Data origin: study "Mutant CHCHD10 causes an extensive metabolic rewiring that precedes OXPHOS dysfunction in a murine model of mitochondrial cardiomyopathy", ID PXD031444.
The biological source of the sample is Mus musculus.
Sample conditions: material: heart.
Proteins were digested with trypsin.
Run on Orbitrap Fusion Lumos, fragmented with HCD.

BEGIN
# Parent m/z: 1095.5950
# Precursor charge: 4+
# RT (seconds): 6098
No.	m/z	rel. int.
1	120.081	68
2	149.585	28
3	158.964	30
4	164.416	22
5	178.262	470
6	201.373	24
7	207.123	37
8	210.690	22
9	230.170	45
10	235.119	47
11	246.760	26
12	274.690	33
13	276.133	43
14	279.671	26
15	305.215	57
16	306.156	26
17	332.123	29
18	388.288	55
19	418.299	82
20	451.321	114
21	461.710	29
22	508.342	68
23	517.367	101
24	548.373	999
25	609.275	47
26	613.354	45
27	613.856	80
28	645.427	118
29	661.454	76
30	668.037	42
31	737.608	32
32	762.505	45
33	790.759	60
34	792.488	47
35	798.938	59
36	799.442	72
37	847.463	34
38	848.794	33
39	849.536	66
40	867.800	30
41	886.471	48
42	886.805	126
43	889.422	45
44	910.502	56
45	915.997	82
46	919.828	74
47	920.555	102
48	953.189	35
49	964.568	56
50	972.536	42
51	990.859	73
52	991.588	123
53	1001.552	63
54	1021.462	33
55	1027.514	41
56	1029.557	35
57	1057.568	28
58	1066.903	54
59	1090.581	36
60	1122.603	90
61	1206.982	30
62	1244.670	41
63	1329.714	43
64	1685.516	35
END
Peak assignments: 451.321: y1 | 548.373: y2 | 274.690: y2 2+ | 661.454: y3 | 762.505: y4 | 849.536: y5 | 964.568: y6 | 418.299: b1 | 517.367: b2 | 645.427: b3 | 792.488: b4 | 920.555: b5 | 991.588: b6 | 613.354: b8 2+ | 798.938: b11 2+ | 847.463: b12 2+ | 915.997: b13 2+ | 972.536: b14 2+ | 886.471: b23 3+ | 990.859: b26 3+ | 207.123: internal PH-CO | 235.119: internal PH | 276.133: internal QF | 306.156: internal APH | 120.081: imm F | 305.215: tag ion | 799.442: b11 2+ iso1 | 886.805: b23 3+ iso1
Rank 1: (tmtpro)-LVQFQAPHLEEPHLGLESGVGGGVVDLNAFDSTLPK(tmtpro) (99%)
Formula: C186[13C]14H314N46[15N]4O59
Calculated monoisotopic mass: 4378.3458 Da
Error: +1.2 ppm
Bond coverage: 19 of 35
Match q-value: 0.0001
Protein's organism: Mus musculus
Precursor neutral mass: 4378.351 Da